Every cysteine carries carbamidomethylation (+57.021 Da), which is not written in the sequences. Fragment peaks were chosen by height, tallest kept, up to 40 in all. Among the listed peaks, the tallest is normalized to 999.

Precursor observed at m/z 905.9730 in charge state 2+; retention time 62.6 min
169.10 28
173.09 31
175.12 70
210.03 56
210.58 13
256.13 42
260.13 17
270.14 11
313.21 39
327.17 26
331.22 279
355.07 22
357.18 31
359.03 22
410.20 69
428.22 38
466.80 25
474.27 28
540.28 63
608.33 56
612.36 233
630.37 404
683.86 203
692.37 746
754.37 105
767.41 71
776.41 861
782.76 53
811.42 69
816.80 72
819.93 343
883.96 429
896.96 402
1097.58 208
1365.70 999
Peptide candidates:
- TASPAPATGAAAVDALDRR - 99%
Precursor error: -1.0 ppm; Share of listed intensity explained: 87%; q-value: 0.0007; Protein: DUF1214 domain-containing protein (CHLRE_01g018450v5, A0A2K3E602); Residues: 46-64; Taxon: Chlamydomonas reinhardtii; Order not shown by the fragments: T1-A2, P6-A7, T8-G9, A10-D14, A15-L16
Fragment assignments:
169.10 28 internal PA
173.09 31 b2
175.12 70 y1
210.03 56 none
210.58 13 none
256.13 42 internal ASP
260.13 17 b3
270.14 11 internal PAT
313.21 39 y2-18
327.17 26 internal ASPA
331.22 279 y2
355.07 22 none
357.18 31 b4
359.03 22 none
410.20 69 b5-18
428.22 38 b5
466.80 25 none
474.27 28 none
540.28 63 none
608.33 56 y12^2
612.36 233 y5-18
630.37 404 y5
683.86 203 y14-17^2
692.37 746 y14^2
754.37 105 b9
767.41 71 y16-18^2
776.41 861 y16^2
782.76 53 none
811.42 69 y17-17^2
816.80 72 none
819.93 343 y17^2
883.96 429 none
896.96 402 precursor-18^2
1097.58 208 y11-17
1365.70 999 b16

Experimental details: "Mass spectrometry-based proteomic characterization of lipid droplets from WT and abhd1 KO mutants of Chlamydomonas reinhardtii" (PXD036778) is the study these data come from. Sample: Chlamydomonas reinhardtii. Lipid droplets isolated by sucrose gradient flotation from French-press lysed N-starved cells, detergent and salt washed, trypsin digested, nanoLC-MS/MS on Q Exactive HF, label-free. Recorded for this sample: material: isolated lipid droplets; treatment: nitrogen starvation; genotype: abhd1-2 knockout. Protease: trypsin. Which instrument? Q Exactive HF.